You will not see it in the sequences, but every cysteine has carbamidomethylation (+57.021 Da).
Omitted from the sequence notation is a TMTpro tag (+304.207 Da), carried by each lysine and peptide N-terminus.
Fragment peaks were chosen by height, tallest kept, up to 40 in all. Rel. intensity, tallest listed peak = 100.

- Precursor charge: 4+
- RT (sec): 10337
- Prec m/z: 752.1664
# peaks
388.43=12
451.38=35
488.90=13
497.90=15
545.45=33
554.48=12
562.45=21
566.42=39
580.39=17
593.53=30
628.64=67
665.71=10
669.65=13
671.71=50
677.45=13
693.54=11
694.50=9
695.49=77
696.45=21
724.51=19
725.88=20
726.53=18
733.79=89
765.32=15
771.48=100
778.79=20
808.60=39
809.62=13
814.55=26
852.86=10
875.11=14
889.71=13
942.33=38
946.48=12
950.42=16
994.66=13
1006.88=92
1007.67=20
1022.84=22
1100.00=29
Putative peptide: GFPTDATLDDIKEWLEDK
Confidence in the match: 0.99
PTMs: only the fixed ones
Formula: C118[13C]21H216N24[15N]6O42
Calculated monoisotopic mass: 3004.6215 Da
Precursor mass error: +5.0 ppm
Matched intensity: 50%
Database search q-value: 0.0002
Interpreted peaks:
m/z 451.38: y1
m/z 497.90: y5++ or b7++
m/z 562.45: y6++
m/z 566.42: y2
m/z 669.65: b10++
m/z 671.71: y11+++
m/z 677.45: y3-H2O
m/z 695.49: y3
m/z 696.45: y3 13C
m/z 725.88: b11++
m/z 778.79: y7++
m/z 808.60: y4
m/z 809.62: y4 13C
m/z 942.33: b12++
m/z 950.42: y10++
m/z 994.66: y5 or b7
m/z 1006.88: y11++ or b13++
m/z 1100.00: b14++

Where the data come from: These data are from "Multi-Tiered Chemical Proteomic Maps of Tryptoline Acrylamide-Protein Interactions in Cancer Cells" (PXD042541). The biological material was derived from Homo sapiens. Conditions of this sample: strain: Ramos; material: cells. Proteins were cut into peptides with trypsin. Fragment ions were generated by CID. Fragments were measured at unit resolution, so match them within 0.5 m/z.